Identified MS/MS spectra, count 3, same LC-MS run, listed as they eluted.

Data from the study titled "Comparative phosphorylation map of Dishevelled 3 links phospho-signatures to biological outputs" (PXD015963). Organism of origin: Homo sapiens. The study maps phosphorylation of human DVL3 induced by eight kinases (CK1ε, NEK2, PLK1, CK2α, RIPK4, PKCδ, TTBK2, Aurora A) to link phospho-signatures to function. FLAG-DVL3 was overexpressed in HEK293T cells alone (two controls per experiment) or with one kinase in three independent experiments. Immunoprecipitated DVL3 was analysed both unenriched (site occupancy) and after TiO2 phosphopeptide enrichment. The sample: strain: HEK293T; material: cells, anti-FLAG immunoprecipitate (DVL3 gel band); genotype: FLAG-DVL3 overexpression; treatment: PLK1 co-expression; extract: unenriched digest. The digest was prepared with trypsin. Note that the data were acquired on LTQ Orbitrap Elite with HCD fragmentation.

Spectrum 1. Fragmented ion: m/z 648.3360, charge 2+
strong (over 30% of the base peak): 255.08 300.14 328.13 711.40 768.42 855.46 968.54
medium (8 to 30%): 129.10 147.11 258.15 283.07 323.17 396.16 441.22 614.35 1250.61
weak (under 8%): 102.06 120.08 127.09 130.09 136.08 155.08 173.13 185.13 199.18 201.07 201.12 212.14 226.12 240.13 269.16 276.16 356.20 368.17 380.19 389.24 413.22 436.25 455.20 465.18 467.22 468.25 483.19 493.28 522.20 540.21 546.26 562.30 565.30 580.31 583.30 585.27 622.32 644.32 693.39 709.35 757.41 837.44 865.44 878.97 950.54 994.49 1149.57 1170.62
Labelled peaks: 147.11 [y1 +K]; 276.16 [y2 +E]; 389.24 [y3 +L]; 614.35 [y5 +PQ]; 711.40 [y6 +P]; 356.20 [y6++]; 768.42 [y7 +G]; 855.46 [y8 +S]; 968.54 [y9 +L]; 328.13 [b2 +C[+125.0477]V]; 441.22 [b3 +L]; 585.27 [b5 +SG]; 129.10 [y1-H2O]; 130.09 [y1-NH3]; 258.15 [y2-H2O]; 693.39 [y6-H2O]; 837.44 [y8-H2O]; 950.54 [y9-H2O]; 201.07 [a1]; 300.14 [a2]; 413.22 [a3]; 127.09 [internal GP-CO]; 155.08 [internal GP]; 173.13 [internal LS-CO]; 201.12 [internal LS]; 226.12 [internal PQ]; 323.17 [internal PPQ]; 380.19 [internal GPPQ]; 436.25 [internal PPQL]; 468.25 [internal PQLE]; 565.30 [internal PPQLE]; 102.06 [Imm-E]
Hits: {"C[+125.0477]VLSGPPQLEK": "90%"}
Organism: Homo sapiens

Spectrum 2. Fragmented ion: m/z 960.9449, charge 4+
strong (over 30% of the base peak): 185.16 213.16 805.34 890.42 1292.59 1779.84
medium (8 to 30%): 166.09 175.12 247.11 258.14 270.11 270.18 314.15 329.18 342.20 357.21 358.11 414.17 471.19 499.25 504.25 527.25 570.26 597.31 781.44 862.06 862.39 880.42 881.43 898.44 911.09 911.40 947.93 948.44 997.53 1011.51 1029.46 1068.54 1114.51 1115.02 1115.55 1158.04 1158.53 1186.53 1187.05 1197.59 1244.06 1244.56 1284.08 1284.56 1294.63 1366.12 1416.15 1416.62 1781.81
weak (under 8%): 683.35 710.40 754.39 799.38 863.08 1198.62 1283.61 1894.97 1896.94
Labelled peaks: 175.12 [y1 +R]; 597.31 [y5]; 710.40 [y6 +I]; 781.44 [y7 +A]; 499.25 [y9++ +TD]; 1068.54 [y10 +A]; 1197.59 [y11 +E]; 1779.84 [y15]; 890.42 [y15++]; 947.93 [y16++ +D]; 1029.46 [y17++ +Y]; 1114.51 [y19++ +GI]; 1158.04 [y20++ +S]; 1186.53 [y21++ +G]; 1244.06 [y22++ +D]; 1292.59 [y23++ +P]; 862.06 [y23+++]; 1366.12 [y24++ +M[+15.9949]]; 911.09 [y24+++]; 213.16 [b2 +VL]; 342.20 [b3 +E]; 570.26 [b4 +C[+125.0477]]; 683.35 [b5 +L]; 754.39 [b6 +A]; 898.44 [b8 +SG]; 1011.51 [b9 +I]; 881.43 [y15-H2O++]; 1284.08 [y23-NH3++]; 880.42 [b8-H2O]; 185.16 [a2]; 247.11 [internal VM[+15.9949]]; 258.14 [internal EK]; 270.11 [internal PDG]; 270.18 [internal GIV]; 329.18 [internal KEA]; 357.21 [internal SGIV]; 358.11 [internal EC[+125.0477]]; 414.17 [internal PDGSG]; 471.19 [internal LEC[+125.0477]]; 527.25 [internal PDGSGI]; 862.39 [y23+++ isotope]; 948.44 [y16++ isotope]; 1115.02 [y19++ isotope]; 1244.56 [y22++ isotope]
Hits: {"VLEC[+125.0477]LASGIVM[+15.9949]PDGSGIYDPC[+125.0477]EKEATDAIGHLDR": "90%"}
Organism: Homo sapiens

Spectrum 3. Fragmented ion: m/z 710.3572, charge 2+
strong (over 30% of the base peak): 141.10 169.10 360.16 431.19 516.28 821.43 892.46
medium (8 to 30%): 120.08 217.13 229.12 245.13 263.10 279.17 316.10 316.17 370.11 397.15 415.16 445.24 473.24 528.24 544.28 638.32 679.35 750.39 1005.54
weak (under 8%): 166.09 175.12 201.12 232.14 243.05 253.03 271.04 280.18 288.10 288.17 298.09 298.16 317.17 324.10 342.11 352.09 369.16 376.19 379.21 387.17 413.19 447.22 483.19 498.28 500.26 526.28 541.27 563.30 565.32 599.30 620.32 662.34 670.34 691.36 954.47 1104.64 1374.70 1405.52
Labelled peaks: 175.12 [y1 +R]; 232.14 [y2 +G]; 379.21 [y3 +F]; 565.32 [y5 +SV]; 679.35 [y6 +N]; 750.39 [y7 +A]; 821.43 [y8 +A]; 892.46 [y9 +A]; 1005.54 [y10 +L]; 1104.64 [y11 +V]; 316.10 [b2 +C[+125.0477]S]; 415.16 [b3 +V]; 528.24 [b4 +L]; 298.09 [b2-H2O]; 397.15 [b3-H2O]; 288.10 [a2]; 387.17 [a3]; 120.08 [Imm-F]
Hits: {"C[+125.0477]SVLAAANSVFGR": "90%"}
Organism: Homo sapiens